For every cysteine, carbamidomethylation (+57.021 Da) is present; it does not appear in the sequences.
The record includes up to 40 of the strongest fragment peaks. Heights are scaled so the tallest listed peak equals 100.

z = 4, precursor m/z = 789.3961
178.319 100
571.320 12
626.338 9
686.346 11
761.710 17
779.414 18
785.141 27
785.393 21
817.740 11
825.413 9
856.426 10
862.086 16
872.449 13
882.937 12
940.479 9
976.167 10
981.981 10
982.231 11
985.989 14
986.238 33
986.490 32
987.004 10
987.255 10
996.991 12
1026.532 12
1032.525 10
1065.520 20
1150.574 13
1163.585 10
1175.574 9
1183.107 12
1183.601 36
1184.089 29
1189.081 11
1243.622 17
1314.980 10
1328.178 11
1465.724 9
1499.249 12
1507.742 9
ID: AHQPINTDGSINLEAWLDHAVSVDPALDR
Confidence: probable
Modified residues: none | Chemical formula: C137H212N40O46 | Mass error: +2.3 ppm | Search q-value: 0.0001 | Order not fixed by the main ion series: A1-H2, Q3-T7, D8-E14, A15-W16, L17-D18, A20-V21, S22-V23, P25-D28
What each peak is: 571.32 y5, 686.35 y6, 761.71 b21^3, 779.41 c7, 785.14 precursor-NH3^4, 785.39 precursor-NH3^4 isotope, 856.43 z8, 862.09 b24^3, 872.45 y8, 882.94 c16^2, 996.99 c18^2, 1026.53 z10, 1065.52 c19^2, 1150.57 c21^2, 1163.59 z11, 1189.08 z22^2, 1243.62 c23^2, 1465.72 z27^2, 1499.25 c28^2, 1507.74 c14

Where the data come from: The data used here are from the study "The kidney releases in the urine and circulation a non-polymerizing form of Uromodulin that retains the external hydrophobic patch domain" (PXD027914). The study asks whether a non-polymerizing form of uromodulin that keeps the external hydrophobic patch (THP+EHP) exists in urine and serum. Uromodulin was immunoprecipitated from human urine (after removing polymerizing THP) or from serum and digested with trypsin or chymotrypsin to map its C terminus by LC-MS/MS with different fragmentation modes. Conditions of this sample: organism: Homo sapiens; method: Orbitrap Fusion Lumos, trypsin digest, EThcD. Enzyme used for proteolysis: trypsin. How were the ions fragmented? By EThcD.